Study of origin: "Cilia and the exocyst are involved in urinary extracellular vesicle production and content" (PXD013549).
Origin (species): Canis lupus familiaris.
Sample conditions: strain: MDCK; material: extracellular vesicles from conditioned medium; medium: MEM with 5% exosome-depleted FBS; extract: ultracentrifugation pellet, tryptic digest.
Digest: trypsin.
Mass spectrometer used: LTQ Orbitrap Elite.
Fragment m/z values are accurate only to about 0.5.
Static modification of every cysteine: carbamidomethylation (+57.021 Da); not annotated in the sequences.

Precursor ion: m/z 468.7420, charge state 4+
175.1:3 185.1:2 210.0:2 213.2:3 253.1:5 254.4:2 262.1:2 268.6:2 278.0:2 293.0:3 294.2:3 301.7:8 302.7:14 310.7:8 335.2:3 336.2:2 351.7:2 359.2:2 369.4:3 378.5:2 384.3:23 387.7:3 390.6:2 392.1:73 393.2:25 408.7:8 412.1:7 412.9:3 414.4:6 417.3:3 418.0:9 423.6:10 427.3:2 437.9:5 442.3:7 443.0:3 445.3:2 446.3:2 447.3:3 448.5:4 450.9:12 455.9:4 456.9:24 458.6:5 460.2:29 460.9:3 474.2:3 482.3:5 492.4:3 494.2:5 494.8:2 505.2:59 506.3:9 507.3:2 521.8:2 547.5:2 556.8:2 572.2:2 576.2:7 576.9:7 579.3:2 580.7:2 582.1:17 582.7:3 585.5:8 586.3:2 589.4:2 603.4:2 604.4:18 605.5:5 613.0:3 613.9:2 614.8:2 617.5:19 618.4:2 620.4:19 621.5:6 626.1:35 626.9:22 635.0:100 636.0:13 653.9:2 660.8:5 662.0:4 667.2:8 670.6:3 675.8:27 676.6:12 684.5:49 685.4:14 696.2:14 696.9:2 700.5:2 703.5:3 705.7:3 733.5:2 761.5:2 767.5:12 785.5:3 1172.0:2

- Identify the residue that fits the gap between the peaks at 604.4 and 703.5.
  Between the peaks lies a gap of 99.1, matching valine (V), for which the residue mass is 99.1.

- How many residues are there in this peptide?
  A total of 16 residues.

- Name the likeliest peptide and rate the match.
  KSEHATERETVVLGCR
Reliability: confident, 99%
Next best: none in contention

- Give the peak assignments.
  635.0 b11++
392.1 y3
505.2 y4
684.5 b12++
675.8 b12-NH3++ or b12-H2O++
393.2 y3 iso1
456.9 b12+++
604.4 y5
582.1 y15+++
302.7 y5++
696.2 y12++
423.6 b11+++
506.3 y4 iso1
585.5 b10++
482.3 b4
605.5 y5 iso1
335.2 y2
703.5 y6
175.1 y1

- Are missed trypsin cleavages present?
  2 left uncut: after K1 and R8.

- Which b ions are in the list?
  b4, b10, b11 and b12.

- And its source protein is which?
  Basigin (BSG, A0A8P0PQH6), residues 112 to 127 (shared; other genes: 2).

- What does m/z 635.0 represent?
  m/z 635.0 represents b11++, namely the first 11 residues (KSEHATERETV), charge 2+.